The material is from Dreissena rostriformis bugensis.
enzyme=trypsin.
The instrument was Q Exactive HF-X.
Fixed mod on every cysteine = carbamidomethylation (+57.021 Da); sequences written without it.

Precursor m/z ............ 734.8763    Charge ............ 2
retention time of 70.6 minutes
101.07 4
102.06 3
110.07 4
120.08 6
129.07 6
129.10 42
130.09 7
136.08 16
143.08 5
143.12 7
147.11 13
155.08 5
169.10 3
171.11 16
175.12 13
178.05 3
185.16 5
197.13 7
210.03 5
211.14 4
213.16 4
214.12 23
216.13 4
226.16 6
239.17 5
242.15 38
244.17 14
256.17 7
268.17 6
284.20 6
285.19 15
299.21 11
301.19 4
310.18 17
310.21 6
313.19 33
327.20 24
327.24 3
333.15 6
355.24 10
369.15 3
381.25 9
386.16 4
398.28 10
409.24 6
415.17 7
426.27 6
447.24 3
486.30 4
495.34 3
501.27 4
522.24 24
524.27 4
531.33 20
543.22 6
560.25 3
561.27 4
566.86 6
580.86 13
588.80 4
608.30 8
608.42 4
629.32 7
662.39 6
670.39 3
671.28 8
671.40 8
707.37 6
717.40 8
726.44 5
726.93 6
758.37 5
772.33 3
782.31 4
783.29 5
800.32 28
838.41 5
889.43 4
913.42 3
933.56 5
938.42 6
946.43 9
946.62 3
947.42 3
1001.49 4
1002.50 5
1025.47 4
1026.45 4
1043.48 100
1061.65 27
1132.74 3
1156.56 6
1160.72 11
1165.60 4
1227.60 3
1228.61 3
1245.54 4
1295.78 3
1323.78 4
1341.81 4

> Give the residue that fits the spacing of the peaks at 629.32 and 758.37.
The gap is 129.05, which matches glutamate (E), residue mass 129.04.

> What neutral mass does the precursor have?
Neutral mass = 2 × (m/z − 1.00728) = 1467.738 Da.

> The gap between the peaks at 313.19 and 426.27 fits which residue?
The distance between the peaks is 113.08, which fits the residue mass of leucine or isoleucine (L/I), 113.08.

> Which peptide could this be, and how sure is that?
1) VAAALPGMEQQEPK (99%)

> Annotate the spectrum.
101.07 = immonium Q; 102.06 = immonium E; 129.10 = y1-H2O; 130.09 = y1-NH3; 143.12 = a2; 147.11 = y1; 171.11 = b2; 214.12 = internal-AAA; 226.16 = y2-H2O; 242.15 = b3; 244.17 = y2; 256.17 = internal-AAL; 268.17 = internal-LPG; 285.19 = a4; 313.19 = b4; 327.20 = internal-AAAL; 386.16 = internal-EQQ; 398.28 = a5; 415.17 = internal-PGME; 426.27 = b5; 501.27 = y4; 522.24 = y9^2; 543.22 = internal-PGMEQ; 629.32 = y5; 671.28 = internal-PGMEQQ; 758.37 = y6; 946.43 = y8; 1025.47 = y9-H2O; 1026.45 = y9-NH3; 1043.48 = y9; 1156.56 = y10; 1227.60 = y11; 1228.61 = y11 iso1

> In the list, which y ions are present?
y1, y2, y4, y5, y6, y8, y9, y10 and y11.

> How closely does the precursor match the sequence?
Compared with the calculated m/z (734.8769), the error amounts to -0.8 ppm.